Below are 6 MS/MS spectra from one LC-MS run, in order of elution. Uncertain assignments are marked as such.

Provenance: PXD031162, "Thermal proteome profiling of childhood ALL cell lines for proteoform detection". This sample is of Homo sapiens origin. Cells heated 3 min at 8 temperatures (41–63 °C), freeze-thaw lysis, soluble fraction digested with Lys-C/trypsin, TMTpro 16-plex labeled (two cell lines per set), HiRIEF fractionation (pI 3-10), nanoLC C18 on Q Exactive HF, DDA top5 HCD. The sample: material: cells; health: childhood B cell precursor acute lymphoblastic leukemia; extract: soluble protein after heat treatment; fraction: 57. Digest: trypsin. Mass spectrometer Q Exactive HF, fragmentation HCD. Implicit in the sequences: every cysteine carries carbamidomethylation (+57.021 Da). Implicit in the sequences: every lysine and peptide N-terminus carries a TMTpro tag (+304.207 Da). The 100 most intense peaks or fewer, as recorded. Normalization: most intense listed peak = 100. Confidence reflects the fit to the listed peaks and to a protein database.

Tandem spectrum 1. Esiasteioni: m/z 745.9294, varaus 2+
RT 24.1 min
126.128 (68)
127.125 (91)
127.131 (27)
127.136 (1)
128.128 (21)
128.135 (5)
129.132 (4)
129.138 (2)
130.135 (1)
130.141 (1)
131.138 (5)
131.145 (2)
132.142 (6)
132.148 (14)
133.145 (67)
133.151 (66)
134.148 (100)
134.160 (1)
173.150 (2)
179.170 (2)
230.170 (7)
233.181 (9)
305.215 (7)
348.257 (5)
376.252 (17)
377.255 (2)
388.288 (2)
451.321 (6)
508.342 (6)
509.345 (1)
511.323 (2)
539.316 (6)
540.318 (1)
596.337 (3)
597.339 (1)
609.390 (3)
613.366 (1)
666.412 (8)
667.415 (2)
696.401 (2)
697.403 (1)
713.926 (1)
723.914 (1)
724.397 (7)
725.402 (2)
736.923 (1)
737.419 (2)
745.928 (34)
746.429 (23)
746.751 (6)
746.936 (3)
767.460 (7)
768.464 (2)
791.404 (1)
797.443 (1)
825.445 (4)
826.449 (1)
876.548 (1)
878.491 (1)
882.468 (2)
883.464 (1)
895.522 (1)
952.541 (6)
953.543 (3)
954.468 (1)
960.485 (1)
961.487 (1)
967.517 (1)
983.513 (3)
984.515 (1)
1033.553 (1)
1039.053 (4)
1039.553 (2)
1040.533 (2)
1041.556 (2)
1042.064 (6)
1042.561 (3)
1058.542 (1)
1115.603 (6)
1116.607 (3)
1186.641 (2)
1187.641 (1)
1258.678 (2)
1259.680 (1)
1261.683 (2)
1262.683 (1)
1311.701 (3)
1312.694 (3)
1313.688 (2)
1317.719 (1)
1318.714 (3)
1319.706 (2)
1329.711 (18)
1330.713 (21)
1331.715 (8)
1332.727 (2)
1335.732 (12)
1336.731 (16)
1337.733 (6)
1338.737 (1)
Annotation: 451.321 = y1 +K, 508.342 = y2 +G, 609.390 = y3 +T, 666.412 = y4 +G, 767.460 = y5 +T, 895.522 = y6 +Q, 952.541 = y7 +G, 1115.603 = y8 +Y, 376.252 = b1 +A, 539.316 = b2 +Y, 596.337 = b3 +G, 724.397 = b4 +Q, 825.445 = b5 +T, 882.468 = b6 +G, 983.513 = b7 +T, 1040.533 = b8 +G, 878.491 = y6-NH3, 348.257 = a1, 511.323 = a2, 696.401 = a4, 736.923 = precursor-H2O^2+, 737.419 = precursor-NH3^2+, 745.928 = precursor^2+, 305.215 = intact tag, 126.128 = reporter ion, 127.125 = reporter ion, 127.131 = reporter ion, 127.136 = reporter ion, 128.128 = reporter ion, 128.135 = reporter ion, 129.132 = reporter ion, 129.138 = reporter ion, 130.135 = reporter ion, 130.141 = reporter ion, 131.138 = reporter ion, 131.145 = reporter ion, 132.142 = reporter ion, 132.148 = reporter ion, 133.145 = reporter ion, 133.151 = reporter ion, 134.148 = reporter ion, 134.160 = reporter ion, 377.255 = b1 iso1, 509.345 = y2 iso1, 540.318 = b2 iso1, 597.339 = b3 iso1, 667.415 = y4 iso1, 697.403 = a4 iso1, 725.402 = b4 iso1, 746.429 = precursor^2+ iso1, 746.936 = precursor^2+ iso2, 768.464 = y5 iso1, 826.449 = b5 iso1, 883.464 = b6 iso1, 953.543 = y7 iso1, 984.515 = b7 iso1, 1116.607 = y8 iso1
Leading candidate: AYGQTGTGK
Assignment confidence: confident

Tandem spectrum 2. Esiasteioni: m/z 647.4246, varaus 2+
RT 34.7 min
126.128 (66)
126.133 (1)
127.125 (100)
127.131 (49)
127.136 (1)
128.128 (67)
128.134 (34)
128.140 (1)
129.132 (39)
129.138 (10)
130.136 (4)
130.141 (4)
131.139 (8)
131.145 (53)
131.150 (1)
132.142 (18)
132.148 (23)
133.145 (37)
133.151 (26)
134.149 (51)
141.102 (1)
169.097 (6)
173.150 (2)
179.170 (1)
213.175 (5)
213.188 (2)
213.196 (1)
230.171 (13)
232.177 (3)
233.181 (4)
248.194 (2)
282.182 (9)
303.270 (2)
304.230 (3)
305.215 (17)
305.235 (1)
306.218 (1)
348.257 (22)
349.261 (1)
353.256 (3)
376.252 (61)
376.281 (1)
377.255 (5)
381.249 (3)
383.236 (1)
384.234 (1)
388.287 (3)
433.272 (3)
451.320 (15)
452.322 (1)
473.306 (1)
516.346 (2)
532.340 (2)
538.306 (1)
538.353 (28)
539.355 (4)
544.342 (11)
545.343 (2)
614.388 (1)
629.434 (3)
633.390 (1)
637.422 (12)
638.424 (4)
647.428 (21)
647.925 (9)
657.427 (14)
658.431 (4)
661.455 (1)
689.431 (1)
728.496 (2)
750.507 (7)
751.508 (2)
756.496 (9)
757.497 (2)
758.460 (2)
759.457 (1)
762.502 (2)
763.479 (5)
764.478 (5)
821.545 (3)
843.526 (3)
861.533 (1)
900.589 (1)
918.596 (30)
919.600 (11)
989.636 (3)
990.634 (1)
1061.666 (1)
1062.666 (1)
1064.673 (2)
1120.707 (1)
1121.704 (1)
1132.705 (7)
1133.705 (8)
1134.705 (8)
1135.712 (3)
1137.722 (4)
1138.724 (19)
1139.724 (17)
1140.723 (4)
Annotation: 451.320 = y1 +K, 538.353 = y2 +S, 637.422 = y3 +V, 750.507 = y4 +L, 821.545 = y5 +A, 918.596 = y6 +P, 376.252 = b1 +A, 473.306 = b2 +P, 544.342 = b3 +A, 657.427 = b4 +L, 756.496 = b5 +V, 843.526 = b6 +S, 900.589 = y6-H2O, 348.257 = a1, 516.346 = a3, 629.434 = a4, 728.496 = a5, 647.428 = precursor^2+, 141.102 = PA-CO internal, 169.097 = PA internal, 282.182 = PAL internal, 381.249 = PALV internal, 305.215 = intact tag, 126.128 = reporter ion, 126.133 = reporter ion, 127.125 = reporter ion, 127.131 = reporter ion, 127.136 = reporter ion, 128.128 = reporter ion, 128.134 = reporter ion, 128.140 = reporter ion, 129.132 = reporter ion, 129.138 = reporter ion, 130.136 = reporter ion, 130.141 = reporter ion, 131.139 = reporter ion, 131.145 = reporter ion, 131.150 = reporter ion, 132.142 = reporter ion, 132.148 = reporter ion, 133.145 = reporter ion, 133.151 = reporter ion, 134.149 = reporter ion, 306.218 = intact tag iso1, 349.261 = a1 iso1, 377.255 = b1 iso1, 452.322 = y1 iso1, 539.355 = y2 iso1, 545.343 = b3 iso1, 638.424 = y3 iso1, 647.925 = precursor^2+ iso1, 658.431 = b4 iso1, 751.508 = y4 iso1, 757.497 = b5 iso1, 919.600 = y6 iso1
Leading candidate: APALVSK
Assignment confidence: confident

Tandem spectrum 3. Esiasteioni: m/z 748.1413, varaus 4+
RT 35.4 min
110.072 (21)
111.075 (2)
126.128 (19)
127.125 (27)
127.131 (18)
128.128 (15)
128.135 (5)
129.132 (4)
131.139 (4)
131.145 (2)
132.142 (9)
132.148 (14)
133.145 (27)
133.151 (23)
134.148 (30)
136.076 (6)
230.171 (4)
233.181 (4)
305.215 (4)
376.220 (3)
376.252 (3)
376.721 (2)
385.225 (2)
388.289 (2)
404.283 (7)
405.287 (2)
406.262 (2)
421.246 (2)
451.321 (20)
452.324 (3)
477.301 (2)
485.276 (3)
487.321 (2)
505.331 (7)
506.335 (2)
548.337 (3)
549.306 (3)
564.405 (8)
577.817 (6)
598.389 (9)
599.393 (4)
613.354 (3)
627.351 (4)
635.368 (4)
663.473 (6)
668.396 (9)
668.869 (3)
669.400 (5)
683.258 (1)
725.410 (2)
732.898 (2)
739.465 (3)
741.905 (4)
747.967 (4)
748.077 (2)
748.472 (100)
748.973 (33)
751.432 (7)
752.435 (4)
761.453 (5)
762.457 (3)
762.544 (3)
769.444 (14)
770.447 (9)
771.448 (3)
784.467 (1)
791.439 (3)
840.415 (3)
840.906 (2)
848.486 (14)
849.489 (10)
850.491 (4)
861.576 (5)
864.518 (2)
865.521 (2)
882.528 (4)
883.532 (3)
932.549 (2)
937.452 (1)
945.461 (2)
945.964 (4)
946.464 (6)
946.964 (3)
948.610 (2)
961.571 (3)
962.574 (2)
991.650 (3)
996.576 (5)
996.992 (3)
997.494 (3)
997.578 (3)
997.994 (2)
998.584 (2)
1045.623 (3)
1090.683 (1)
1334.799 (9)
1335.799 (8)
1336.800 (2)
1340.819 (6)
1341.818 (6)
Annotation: 451.321 = y1 +K, 598.389 = y2 +F, 761.453 = y3 +Y, 848.486 = y4 +S, 961.571 = y5 +L, 404.283 = b1 +V, 505.331 = b2 +T, 668.396 = b3 +Y, 769.444 = b4 +T, 882.528 = b5 +I, 996.576 = b6 +N, 945.461 = b14^2+, 487.321 = b2-H2O, 751.432 = b4-H2O, 864.518 = b5-H2O, 683.258 = PSSHCN internal, 110.072 = H immonium, 136.076 = Y immonium, 305.215 = intact tag, 126.128 = reporter ion, 127.125 = reporter ion, 127.131 = reporter ion, 128.128 = reporter ion, 128.135 = reporter ion, 129.132 = reporter ion, 131.139 = reporter ion, 131.145 = reporter ion, 132.142 = reporter ion, 132.148 = reporter ion, 133.145 = reporter ion, 133.151 = reporter ion, 134.148 = reporter ion, 111.075 = H immonium iso1, 405.287 = b1 iso1, 452.324 = y1 iso1, 506.335 = b2 iso1, 599.393 = y2 iso1, 669.400 = b3 iso1, 752.435 = b4-H2O iso1, 762.457 = y3 iso1, 770.447 = b4 iso1, 771.448 = b4 iso2, 849.489 = y4 iso1, 850.491 = y4 iso2, 865.521 = b5-H2O iso1, 883.532 = b5 iso1, 945.964 = b14^2+ iso1, 946.464 = b14^2+ iso2, 946.964 = b14^2+ iso3, 962.574 = y5 iso1, 997.578 = b6 iso1, 998.584 = b6 iso2
Leading candidate: VTYTINPSSHCNPNHLSYFK at M+2
Assignment confidence: likely
Other candidates: VTYTINPSSHCNPN[Deamidated]HLSYFK at M+1 - unlikely
A deamidated peptide is hard to tell from a heavier isotope of the unmodified one.

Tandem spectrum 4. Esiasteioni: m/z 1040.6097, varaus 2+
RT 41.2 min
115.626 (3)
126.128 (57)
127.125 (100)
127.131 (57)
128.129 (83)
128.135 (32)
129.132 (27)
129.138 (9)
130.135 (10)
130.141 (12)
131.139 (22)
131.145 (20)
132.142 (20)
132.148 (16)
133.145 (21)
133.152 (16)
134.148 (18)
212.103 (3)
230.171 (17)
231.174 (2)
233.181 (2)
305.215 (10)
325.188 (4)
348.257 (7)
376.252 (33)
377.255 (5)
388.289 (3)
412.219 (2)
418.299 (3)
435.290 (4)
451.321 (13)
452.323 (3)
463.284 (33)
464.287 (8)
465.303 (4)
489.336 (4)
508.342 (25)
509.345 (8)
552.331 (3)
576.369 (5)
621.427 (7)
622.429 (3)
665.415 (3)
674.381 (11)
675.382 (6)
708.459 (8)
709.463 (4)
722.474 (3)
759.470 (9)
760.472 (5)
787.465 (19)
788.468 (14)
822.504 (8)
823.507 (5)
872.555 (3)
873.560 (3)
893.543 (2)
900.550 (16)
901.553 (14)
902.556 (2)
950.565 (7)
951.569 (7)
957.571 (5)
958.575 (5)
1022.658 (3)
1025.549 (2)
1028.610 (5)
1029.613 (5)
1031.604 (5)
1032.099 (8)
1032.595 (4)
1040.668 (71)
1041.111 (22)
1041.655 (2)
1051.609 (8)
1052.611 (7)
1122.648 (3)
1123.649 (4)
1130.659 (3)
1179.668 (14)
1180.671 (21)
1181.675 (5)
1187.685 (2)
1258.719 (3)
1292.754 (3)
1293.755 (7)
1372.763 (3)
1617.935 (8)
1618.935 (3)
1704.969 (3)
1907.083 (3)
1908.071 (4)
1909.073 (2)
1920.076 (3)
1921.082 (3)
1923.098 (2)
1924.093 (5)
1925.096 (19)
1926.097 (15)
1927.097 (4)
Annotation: 451.321 = y1 +K, 508.342 = y2 +G, 621.427 = y3 +L, 708.459 = y4 +S, 822.504 = y5 +N, 893.543 = y6 +A, 950.565 = y7 +G, 1051.609 = y8 +T, 1122.648 = y9 +A, 1179.668 = y10 +G, 1292.754 = y11 +I, 376.252 = b1 +A, 463.284 = b2 +S, 674.381 = b4 +PN, 787.465 = b5 +L, 900.550 = b6 +I, 957.571 = b7 +G, 1028.610 = b8 +A, 348.257 = a1, 435.290 = a2, 759.470 = a5, 872.555 = a6, 1031.604 = precursor-NH3^2+, 212.103 = PN internal, 325.188 = PNL internal, 412.219 = SPNL internal, 305.215 = intact tag, 126.128 = reporter ion, 127.125 = reporter ion, 127.131 = reporter ion, 128.129 = reporter ion, 128.135 = reporter ion, 129.132 = reporter ion, 129.138 = reporter ion, 130.135 = reporter ion, 130.141 = reporter ion, 131.139 = reporter ion, 131.145 = reporter ion, 132.142 = reporter ion, 132.148 = reporter ion, 133.145 = reporter ion, 133.152 = reporter ion, 134.148 = reporter ion, 377.255 = b1 iso1, 452.323 = y1 iso1, 464.287 = b2 iso1, 509.345 = y2 iso1, 622.429 = y3 iso1, 675.382 = b4 iso1, 709.463 = y4 iso1, 760.472 = a5 iso1, 788.468 = b5 iso1, 823.507 = y5 iso1, 873.560 = a6 iso1, 901.553 = b6 iso1, 902.556 = b6 iso2, 951.569 = y7 iso1, 958.575 = b7 iso1, 1029.613 = b8 iso1, 1032.099 = precursor-NH3^2+ iso1, 1032.595 = precursor-NH3^2+ iso2, 1052.611 = y8 iso1, 1123.649 = y9 iso1, 1180.671 = y10 iso1, 1181.675 = y10 iso2, 1293.755 = y11 iso1
Leading candidate: ASPNLIGATGANSLGK at M+1
Assignment confidence: confident

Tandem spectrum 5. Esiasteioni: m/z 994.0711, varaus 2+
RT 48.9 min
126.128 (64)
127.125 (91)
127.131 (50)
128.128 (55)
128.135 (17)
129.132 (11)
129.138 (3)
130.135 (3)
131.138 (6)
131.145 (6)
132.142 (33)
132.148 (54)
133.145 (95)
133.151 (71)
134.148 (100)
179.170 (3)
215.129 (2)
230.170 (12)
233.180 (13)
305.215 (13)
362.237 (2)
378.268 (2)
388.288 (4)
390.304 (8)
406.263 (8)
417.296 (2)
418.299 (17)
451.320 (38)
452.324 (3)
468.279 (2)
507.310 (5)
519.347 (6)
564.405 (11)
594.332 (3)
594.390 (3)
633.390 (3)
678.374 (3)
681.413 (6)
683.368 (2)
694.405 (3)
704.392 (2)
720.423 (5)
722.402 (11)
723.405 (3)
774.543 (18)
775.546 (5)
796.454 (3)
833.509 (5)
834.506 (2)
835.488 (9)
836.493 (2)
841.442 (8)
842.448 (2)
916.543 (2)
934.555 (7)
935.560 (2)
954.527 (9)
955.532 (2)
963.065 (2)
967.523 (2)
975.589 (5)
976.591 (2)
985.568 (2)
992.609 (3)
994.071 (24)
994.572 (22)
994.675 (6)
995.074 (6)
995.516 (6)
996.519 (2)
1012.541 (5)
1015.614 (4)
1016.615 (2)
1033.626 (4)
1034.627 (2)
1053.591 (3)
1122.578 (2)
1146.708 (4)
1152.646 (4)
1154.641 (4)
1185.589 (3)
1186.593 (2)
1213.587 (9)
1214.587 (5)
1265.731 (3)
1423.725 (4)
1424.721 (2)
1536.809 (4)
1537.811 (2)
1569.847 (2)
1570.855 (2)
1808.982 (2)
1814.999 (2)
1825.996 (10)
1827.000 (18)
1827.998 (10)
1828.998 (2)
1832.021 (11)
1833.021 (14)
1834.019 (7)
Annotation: 451.320 = y1 +K, 681.413 = y3 +SE[Methyl], 841.442 = y4 +C, 954.527 = y5 +L, 1053.591 = y6 +V, 1154.641 = y7 +T, 1569.847 = y11, 418.299 = b1 +I, 519.347 = b2 +T, 633.390 = b3 +N, 720.423 = b4 +S, 833.509 = b5 +L, 934.555 = b6 +T, 1033.626 = b7 +V, 1146.708 = b8 +L, 1536.809 = b11 +CSE[Methyl], 916.543 = b6-H2O, 1015.614 = b7-H2O, 390.304 = a1, 985.568 = precursor-NH3^2+, 994.071 = precursor^2+, 305.215 = intact tag, 126.128 = reporter ion, 127.125 = reporter ion, 127.131 = reporter ion, 128.128 = reporter ion, 128.135 = reporter ion, 129.132 = reporter ion, 129.138 = reporter ion, 130.135 = reporter ion, 131.138 = reporter ion, 131.145 = reporter ion, 132.142 = reporter ion, 132.148 = reporter ion, 133.145 = reporter ion, 133.151 = reporter ion, 134.148 = reporter ion, 452.324 = y1 iso1, 834.506 = b5 iso1, 842.448 = y4 iso1, 935.560 = b6 iso1, 955.532 = y5 iso1, 994.572 = precursor^2+ iso1, 995.074 = precursor^2+ iso2, 1016.615 = b7-H2O iso1, 1034.627 = b7 iso1, 1537.811 = b11 iso1, 1570.855 = y11 iso1
Leading candidate: ITNSLTVLCSE[Methyl]K
Assignment confidence: probable

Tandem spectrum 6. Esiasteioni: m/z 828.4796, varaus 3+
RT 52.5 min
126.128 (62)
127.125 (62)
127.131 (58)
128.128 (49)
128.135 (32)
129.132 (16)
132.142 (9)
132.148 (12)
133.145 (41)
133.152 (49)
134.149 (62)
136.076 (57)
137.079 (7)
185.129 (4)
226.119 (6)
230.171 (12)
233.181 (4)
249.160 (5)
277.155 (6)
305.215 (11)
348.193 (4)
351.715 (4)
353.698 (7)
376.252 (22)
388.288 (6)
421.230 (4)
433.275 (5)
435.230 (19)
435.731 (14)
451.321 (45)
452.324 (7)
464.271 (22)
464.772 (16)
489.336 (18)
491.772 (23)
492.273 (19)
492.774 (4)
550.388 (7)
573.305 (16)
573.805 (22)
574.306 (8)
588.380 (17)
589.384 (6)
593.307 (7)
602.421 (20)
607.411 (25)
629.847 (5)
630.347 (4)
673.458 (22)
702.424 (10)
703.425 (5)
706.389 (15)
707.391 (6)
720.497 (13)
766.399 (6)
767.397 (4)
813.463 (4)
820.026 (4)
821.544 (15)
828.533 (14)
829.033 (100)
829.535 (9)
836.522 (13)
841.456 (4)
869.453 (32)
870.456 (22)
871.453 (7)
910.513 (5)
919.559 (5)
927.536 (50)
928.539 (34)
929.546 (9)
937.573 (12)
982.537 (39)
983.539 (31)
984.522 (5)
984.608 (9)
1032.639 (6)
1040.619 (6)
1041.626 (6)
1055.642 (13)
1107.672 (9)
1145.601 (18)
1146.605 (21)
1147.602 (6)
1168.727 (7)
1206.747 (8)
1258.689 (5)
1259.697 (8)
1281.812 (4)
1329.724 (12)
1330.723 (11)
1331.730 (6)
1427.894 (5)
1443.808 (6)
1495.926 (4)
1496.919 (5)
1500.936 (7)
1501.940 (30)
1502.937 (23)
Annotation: 451.321 = y1 +K, 588.380 = y2 +H, 702.424 = y3 +N, 351.715 = y3^2+, 927.536 = y5 +PQ, 464.271 = y5^2+, 1040.619 = y6 +L, 433.275 = b1 +Q, 593.307 = b2 +C, 706.389 = b3 +L, 869.453 = b4 +Y, 982.537 = b5 +L, 1145.601 = b6 +Y, 1258.689 = b7 +L, 1329.724 = b8 +A, 813.463 = y4-NH3, 910.513 = y5-NH3, 841.456 = a4, 348.193 = YLA internal, 136.076 = Y immonium, 305.215 = intact tag, 126.128 = reporter ion, 127.125 = reporter ion, 127.131 = reporter ion, 128.128 = reporter ion, 128.135 = reporter ion, 129.132 = reporter ion, 132.142 = reporter ion, 132.148 = reporter ion, 133.145 = reporter ion, 133.152 = reporter ion, 134.149 = reporter ion, 137.079 = Y immonium iso1, 452.324 = y1 iso1, 464.772 = y5^2+ iso1, 589.384 = y2 iso1, 703.425 = y3 iso1, 707.391 = b3 iso1, 870.456 = b4 iso1, 871.453 = b4 iso2, 928.539 = y5 iso1, 929.546 = y5 iso2, 983.539 = b5 iso1, 1041.626 = y6 iso1, 1146.605 = b6 iso1, 1147.602 = b6 iso2, 1259.697 = b7 iso1, 1330.723 = b8 iso1, 1331.730 = b8 iso2
Leading candidate: QCLYLYLALLPQNHK at M+1
Assignment confidence: confident